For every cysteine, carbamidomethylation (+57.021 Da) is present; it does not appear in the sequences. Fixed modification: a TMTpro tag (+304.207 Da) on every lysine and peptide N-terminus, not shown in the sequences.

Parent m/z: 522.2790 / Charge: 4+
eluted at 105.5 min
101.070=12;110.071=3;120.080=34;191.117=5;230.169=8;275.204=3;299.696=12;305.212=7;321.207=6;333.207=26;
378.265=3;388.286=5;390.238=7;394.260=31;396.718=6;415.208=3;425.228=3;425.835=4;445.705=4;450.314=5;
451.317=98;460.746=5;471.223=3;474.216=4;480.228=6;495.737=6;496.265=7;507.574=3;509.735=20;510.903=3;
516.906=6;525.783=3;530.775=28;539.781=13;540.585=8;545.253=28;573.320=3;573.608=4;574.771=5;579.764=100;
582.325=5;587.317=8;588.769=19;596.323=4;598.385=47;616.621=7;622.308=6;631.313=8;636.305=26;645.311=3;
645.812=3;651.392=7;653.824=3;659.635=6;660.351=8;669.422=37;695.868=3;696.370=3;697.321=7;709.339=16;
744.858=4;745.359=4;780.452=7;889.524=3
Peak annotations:
101.070,Q immonium
120.080,F immonium
299.696,y2++
305.212,tag ion
396.718,b4-H3PO4++
425.228,b5-H3PO4++
445.705,b4++
451.317,y1
460.746,b6-H3PO4++
474.216,b5++
496.265,b7-H3PO4++
509.735,b6++
539.781,b8-H3PO4++
545.253,b7++
579.764,b8-H2O++
588.769,b8++
596.323,b9-H3PO4++
598.385,y2
636.305,b9-H2O++
645.311,b9++
645.812,b9++ iso1
660.351,b10-H3PO4++
669.422,y3
695.868,b11-H3PO4++
696.370,b11-H3PO4++ iso1
709.339,b10++
744.858,b11++
745.359,b11++ iso1
780.452,y4-NH3
Assignment: RFS[Phospho]DGAASIQAFK [fairly confident]
Calculated mass: 2085.0905 Da
Precursor mass error: -1.7 ppm
Intensity explained: 69%

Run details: For digestion, trypsin was used. The fragments were produced by HCD.